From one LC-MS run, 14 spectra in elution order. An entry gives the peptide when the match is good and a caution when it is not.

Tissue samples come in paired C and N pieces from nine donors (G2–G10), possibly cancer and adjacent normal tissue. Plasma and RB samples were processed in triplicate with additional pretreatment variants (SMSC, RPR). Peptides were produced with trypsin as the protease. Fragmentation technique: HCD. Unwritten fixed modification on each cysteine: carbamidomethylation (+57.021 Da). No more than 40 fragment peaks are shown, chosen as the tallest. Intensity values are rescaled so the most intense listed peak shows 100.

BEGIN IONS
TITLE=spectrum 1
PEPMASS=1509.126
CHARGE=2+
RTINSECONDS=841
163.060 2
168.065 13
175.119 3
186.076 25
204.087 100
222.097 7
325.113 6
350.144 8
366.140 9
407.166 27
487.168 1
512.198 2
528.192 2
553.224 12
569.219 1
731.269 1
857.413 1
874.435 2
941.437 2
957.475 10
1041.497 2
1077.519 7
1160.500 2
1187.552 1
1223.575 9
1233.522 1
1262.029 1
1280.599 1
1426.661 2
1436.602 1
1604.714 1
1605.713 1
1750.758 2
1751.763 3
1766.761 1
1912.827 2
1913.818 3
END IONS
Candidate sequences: unknown

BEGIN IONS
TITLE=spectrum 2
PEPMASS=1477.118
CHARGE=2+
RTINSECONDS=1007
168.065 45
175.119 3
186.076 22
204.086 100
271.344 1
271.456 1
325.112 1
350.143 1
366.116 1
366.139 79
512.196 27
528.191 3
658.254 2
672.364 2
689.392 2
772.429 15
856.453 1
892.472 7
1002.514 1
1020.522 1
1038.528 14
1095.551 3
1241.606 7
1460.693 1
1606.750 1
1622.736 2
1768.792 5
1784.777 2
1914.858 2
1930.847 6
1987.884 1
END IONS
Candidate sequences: no peptide assigned

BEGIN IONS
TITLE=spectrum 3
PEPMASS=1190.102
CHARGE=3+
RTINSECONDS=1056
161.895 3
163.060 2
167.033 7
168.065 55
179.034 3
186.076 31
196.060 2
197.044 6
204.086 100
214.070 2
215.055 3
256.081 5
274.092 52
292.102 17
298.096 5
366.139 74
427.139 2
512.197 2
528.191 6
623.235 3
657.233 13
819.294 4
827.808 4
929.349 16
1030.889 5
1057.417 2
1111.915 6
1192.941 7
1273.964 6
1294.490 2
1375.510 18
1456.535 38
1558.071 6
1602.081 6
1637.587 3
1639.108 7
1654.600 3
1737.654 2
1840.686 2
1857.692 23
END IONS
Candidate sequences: {"CHEGNGTFECGACR carrying about 1914 Da of N-glycan of unsettled composition": "very likely"}
Ions assigned: 168.07 is HexNAc-2H2O, 186.08 is HexNAc-H2O, 204.09 is HexNAc, 214.07 is b_3++, 274.09 is NeuAc-H2O, 292.10 is NeuAc, 298.10 is b_2, 366.14 is HexHexNAc, 427.14 is b_3, 528.19 is Hex2HexNAc, 623.24 is y_5, 657.23 is HexHexNAcNeuAc, 827.81 is Y0++, 929.35 is Y1++, 1030.89 is Y2++, 1057.42 is y_9, 1111.92 is Y3++, 1192.94 is Y4++, 1273.96 is Y5++, 1654.60 is Y0, 1857.69 is Y1

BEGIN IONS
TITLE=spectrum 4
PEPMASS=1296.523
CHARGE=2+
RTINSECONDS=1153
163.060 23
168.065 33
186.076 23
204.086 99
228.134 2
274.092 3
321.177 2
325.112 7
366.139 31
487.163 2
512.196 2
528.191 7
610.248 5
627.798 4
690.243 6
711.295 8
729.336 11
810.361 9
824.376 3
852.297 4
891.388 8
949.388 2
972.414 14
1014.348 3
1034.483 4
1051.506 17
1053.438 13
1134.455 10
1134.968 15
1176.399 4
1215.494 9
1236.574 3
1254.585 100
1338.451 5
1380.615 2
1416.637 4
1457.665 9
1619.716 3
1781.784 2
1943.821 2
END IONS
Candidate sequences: {"LNITCESSK with an N-glycan of about 1541 Da, composition not settled": "very likely"}
Ions assigned: 168.07 is HexNAc-2H2O, 186.08 is HexNAc-H2O, 204.09 is HexNAc, 228.13 is b_2, 321.18 is y_3, 366.14 is HexHexNAc, 528.19 is Hex2HexNAc, 610.25 is y_5, 627.80 is Y1++, 711.30 is y_6, 729.34 is Y2++, 810.36 is Y3++, 824.38 is y_7, 891.39 is Y4++, 972.41 is Y5++, 1051.51 is Y0, 1254.59 is Y1, 1457.67 is Y2, 1619.72 is Y3, 1943.82 is Y5

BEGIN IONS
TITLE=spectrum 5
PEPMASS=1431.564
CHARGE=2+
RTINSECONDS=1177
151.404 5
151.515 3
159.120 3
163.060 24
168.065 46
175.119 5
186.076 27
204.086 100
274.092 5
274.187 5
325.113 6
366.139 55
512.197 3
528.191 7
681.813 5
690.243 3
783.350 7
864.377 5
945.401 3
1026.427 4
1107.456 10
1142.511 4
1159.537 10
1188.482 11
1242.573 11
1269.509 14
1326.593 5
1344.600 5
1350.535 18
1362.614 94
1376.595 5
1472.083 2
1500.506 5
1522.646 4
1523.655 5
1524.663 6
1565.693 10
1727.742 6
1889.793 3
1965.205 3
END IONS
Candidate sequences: {"YGYANTSEVR carrying about 1703 Da of N-glycan of unsettled composition": "very likely"}
Ions assigned: 168.07 is HexNAc-2H2O, 175.12 is y_1, 186.08 is HexNAc-H2O, 204.09 is HexNAc, 274.19 is y_2, 366.14 is HexHexNAc, 528.19 is Hex2HexNAc, 681.81 is Y1++, 783.35 is Y2++, 864.38 is Y3++, 945.40 is Y4++, 1026.43 is Y5++, 1159.54 is Y0, 1362.61 is Y1, 1565.69 is Y2, 1727.74 is Y3, 1889.79 is Y4

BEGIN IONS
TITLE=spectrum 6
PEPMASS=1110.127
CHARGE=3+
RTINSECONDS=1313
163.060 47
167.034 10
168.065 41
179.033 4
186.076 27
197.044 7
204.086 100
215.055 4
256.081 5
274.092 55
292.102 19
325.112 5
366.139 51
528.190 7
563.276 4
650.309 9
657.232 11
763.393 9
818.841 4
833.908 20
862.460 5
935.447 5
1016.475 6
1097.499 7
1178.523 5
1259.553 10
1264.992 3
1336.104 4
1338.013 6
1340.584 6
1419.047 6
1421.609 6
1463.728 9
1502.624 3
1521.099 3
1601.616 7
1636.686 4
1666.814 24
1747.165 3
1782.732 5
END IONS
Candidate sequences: {"SENASLVLSSSNQK plus an N-glycan near 1865 Da; its composition is open": "very likely"}
Ions assigned: 168.07 is HexNAc-2H2O, 186.08 is HexNAc-H2O, 204.09 is HexNAc, 366.14 is HexHexNAc, 528.19 is Hex2HexNAc, 563.28 is y_5, 650.31 is y_6, 763.39 is y_7, 833.91 is Y1++, 862.46 is y_8, 935.45 is Y2++, 1016.48 is Y3++, 1097.50 is Y4++, 1178.52 is Y5++, 1463.73 is Y0, 1666.81 is Y1

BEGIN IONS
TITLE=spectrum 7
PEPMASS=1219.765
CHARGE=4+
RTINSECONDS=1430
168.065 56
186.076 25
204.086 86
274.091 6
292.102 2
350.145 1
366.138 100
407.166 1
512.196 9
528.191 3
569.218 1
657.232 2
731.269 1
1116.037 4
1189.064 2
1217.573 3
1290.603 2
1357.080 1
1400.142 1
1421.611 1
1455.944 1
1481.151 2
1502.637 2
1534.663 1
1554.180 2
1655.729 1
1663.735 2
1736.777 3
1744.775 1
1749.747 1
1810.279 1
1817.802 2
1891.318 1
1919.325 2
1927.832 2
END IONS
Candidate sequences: unidentified

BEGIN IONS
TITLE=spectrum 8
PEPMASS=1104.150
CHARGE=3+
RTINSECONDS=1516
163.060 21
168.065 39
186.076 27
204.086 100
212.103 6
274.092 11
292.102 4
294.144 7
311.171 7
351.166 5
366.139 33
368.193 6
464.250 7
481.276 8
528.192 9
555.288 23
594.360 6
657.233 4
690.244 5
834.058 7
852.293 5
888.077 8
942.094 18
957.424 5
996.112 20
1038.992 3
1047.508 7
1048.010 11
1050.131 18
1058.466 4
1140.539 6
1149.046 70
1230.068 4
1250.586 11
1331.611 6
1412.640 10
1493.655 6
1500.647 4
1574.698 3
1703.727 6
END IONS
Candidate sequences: {"NPVGLIGAENATGETDPSHSK with an N-glycan of about 1216 Da, composition not settled": "very likely"}
Ions assigned: 168.07 is HexNAc-2H2O, 186.08 is HexNAc-H2O, 204.09 is HexNAc, 212.10 is b_2, 294.14 is b_3-NH3, 311.17 is b_3, 351.17 is b_4-NH3, 366.14 is HexHexNAc, 368.19 is b_4, 464.25 is b_5-NH3, 481.28 is b_5, 528.19 is Hex2HexNAc, 555.29 is y_5, 594.36 is b_6, 834.06 is Y2+++, 888.08 is Y3+++, 942.09 is Y4+++, 957.42 is y_9, 996.11 is Y5+++, 1047.51 is Y0++, 1048.01 is Y0++ 13C, 1058.47 is y_10, 1149.05 is Y1++, 1250.59 is Y2++, 1331.61 is Y3++, 1412.64 is Y4++, 1493.66 is Y5++, 1500.65 is y_15

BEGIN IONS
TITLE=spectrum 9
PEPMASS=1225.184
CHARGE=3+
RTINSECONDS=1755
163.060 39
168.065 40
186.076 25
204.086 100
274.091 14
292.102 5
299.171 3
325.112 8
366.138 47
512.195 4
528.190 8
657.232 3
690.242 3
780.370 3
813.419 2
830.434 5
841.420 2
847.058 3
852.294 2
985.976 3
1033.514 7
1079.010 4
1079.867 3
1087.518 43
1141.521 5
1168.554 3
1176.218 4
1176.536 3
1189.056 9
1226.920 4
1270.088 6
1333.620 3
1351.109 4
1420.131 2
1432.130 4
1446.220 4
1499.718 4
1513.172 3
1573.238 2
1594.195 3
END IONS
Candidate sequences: {"LQGLENWGQDPGVSANASK carrying about 1703 Da of N-glycan of unsettled composition": "very likely"}
Ions assigned: 168.07 is HexNAc-2H2O, 186.08 is HexNAc-H2O, 204.09 is HexNAc, 299.17 is b_3, 366.14 is HexHexNAc, 528.19 is Hex2HexNAc, 780.37 is y_15++, 813.42 is y_9-NH3, 830.43 is y_9, 841.42 is b_7, 847.06 is Y3+++, 985.98 is Y0++, 1087.52 is Y1++, 1141.52 is b_10, 1189.06 is Y2++, 1270.09 is Y3++, 1351.11 is Y4++, 1432.13 is Y5++

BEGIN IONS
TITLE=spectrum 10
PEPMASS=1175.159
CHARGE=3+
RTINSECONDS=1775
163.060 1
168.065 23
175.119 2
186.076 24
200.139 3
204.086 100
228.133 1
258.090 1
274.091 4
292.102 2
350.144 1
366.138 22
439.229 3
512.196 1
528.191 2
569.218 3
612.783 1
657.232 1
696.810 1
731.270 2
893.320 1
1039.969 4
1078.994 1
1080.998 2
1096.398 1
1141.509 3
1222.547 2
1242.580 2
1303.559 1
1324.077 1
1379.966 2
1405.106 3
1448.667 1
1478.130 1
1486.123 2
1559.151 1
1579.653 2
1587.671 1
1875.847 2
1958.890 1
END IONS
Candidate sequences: {"NIETFTCDTQNITYR carrying about 1648 Da of N-glycan of unsettled composition": "very likely"}
Ions assigned: 168.07 is HexNAc-2H2O, 175.12 is y_1, 186.08 is HexNAc-H2O, 200.14 is a_2, 204.09 is HexNAc, 228.13 is b_2, 366.14 is HexHexNAc, 439.23 is y_3, 512.20 is HexHexNAcFuc, 528.19 is Hex2HexNAc, 1039.97 is Y1++, 1141.51 is Y2++, 1222.55 is Y3++, 1303.56 is Y4++, 1875.85 is Y0

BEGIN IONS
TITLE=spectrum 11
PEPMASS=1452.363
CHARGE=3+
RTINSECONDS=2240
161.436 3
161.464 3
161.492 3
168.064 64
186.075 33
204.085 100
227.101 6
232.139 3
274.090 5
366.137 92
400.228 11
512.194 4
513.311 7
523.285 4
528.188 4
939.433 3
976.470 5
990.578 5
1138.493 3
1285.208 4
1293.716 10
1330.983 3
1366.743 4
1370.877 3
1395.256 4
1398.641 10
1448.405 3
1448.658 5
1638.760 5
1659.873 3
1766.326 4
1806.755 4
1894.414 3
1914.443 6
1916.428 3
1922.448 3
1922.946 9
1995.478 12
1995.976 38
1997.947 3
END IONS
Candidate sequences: unassigned

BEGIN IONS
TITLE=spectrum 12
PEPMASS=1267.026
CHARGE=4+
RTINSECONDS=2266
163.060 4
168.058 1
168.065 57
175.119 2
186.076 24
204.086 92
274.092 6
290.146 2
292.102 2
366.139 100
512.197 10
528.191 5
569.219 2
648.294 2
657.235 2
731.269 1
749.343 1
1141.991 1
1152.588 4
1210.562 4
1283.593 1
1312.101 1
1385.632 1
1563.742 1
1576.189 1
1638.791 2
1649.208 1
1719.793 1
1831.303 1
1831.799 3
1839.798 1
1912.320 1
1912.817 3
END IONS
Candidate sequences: no confident match

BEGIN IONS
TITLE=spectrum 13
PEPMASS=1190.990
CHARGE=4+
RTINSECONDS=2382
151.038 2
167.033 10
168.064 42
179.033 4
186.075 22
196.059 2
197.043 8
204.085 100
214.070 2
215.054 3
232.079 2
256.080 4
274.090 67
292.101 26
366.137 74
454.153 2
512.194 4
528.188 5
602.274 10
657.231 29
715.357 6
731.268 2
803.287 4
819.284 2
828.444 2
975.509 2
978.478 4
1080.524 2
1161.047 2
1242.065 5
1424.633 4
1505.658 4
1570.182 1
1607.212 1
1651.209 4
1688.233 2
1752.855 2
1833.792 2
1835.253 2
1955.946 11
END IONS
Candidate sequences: {"YTGN(+3007.06)ASALFILPDQDK via the M+1 peak": "very likely"}
Ions assigned: 168.06 is HexNAc-2H2O, 186.08 is HexNAc-H2O, 204.09 is HexNAc, 274.09 is NeuAc-H2O, 292.10 is NeuAc, 366.14 is HexHexNAc, 512.19 is HexHexNAcFuc, 528.19 is Hex2HexNAc, 602.27 is y_5, 657.23 is HexHexNAcNeuAc, 715.36 is y_6, 828.44 is y_7, 975.51 is y_8, 978.48 is Y1++, 1161.05 is Y3++, 1242.07 is Y4++, 1752.86 is Y0, 1955.95 is Y1

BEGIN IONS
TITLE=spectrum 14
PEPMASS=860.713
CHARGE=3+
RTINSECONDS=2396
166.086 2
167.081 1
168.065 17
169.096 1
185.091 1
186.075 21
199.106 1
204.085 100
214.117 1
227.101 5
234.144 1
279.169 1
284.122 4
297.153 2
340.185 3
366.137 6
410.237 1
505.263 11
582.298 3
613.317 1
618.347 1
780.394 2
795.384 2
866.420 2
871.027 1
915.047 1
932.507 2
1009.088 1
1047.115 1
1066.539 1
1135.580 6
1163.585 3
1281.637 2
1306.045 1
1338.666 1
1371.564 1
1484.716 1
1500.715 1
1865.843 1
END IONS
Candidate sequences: {"N(+1647.61)VTLPEIF": "very likely"}
Ions assigned: 166.09 is y_1, 168.07 is HexNAc-2H2O, 186.08 is HexNAc-H2O, 199.11 is PE-CO internal, 204.09 is HexNAc, 214.12 is b_2, 227.10 is PE internal, 279.17 is y_2, 297.15 is b_3-H2O, 340.19 is LPE internal, 366.14 is HexHexNAc, 410.24 is b_4-H2O, 505.26 is y_4, 618.35 is y_5, 932.51 is Y0, 1135.58 is Y1, 1281.64 is Y1+Fuc, 1338.67 is Y2, 1484.72 is Y2+Fuc, 1500.72 is Y3